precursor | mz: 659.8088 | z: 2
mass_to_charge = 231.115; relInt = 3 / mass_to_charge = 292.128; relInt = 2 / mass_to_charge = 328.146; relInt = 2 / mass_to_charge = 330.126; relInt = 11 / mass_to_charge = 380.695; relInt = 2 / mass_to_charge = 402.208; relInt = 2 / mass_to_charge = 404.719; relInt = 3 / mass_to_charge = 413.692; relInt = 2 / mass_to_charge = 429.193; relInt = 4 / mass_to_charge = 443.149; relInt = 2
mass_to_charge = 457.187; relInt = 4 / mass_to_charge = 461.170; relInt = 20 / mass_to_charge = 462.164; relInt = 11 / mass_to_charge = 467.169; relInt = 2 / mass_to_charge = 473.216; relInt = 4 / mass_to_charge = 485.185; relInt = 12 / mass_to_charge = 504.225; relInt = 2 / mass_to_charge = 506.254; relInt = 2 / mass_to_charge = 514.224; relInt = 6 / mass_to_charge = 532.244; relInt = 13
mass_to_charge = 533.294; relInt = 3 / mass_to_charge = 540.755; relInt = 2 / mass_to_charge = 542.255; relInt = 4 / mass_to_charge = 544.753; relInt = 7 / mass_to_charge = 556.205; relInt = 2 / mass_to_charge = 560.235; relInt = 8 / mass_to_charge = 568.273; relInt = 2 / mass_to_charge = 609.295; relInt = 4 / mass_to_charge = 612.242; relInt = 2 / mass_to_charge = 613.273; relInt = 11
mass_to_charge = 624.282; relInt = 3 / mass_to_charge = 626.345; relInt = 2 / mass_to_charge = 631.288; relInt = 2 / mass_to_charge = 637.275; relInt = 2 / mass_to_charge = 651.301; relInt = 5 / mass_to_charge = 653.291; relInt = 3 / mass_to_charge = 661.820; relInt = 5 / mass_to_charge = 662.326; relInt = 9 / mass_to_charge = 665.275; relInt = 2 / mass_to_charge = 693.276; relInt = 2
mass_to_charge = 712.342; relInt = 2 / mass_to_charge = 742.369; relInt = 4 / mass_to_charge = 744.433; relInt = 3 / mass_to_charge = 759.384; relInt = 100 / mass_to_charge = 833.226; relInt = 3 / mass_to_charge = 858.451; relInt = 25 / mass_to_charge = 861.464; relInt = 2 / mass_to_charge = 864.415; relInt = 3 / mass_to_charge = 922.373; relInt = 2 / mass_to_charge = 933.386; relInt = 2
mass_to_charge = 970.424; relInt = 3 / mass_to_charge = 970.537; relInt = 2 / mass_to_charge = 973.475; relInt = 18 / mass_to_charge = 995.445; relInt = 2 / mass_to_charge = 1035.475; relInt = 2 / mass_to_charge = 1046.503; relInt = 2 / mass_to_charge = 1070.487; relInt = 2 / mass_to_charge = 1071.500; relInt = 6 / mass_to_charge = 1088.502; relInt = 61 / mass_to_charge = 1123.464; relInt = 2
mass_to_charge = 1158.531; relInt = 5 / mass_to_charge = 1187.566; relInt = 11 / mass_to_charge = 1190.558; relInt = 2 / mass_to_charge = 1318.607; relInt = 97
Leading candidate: MVDDVPEEEKK
Confidence: almost certain
Chemical formula: C55H91N13O22S
Monoisotopic mass: 1317.6122 Da
Cleavages seen: 7 of 10
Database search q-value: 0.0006
Neutral mass: 1317.603 Da
Termini: one end was not made by the enzyme
Interpreted peaks: {"533.294": "y(4)", "662.326": "y(5) +E", "759.384": "y(6) +P", "858.451": "y(7) +V", "973.475": "y(8) +D", "1088.502": "y(9) +D", "544.753": "y(9)^2", "1187.566": "y(10) +V", "231.115": "b(2) +MV", "461.170": "b(4) +DD", "560.235": "b(5) +V", "1070.487": "y(9)-H2O", "532.244": "a(5)", "651.301": "precursor-NH3^2", "1318.607": "precursor", "330.126": "int(VDD)", "429.193": "int(VDDV)", "485.185": "int(PEEE)"}

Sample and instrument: The proteins had been digested by trypsin. Mass spectrometer: timsTOF Pro.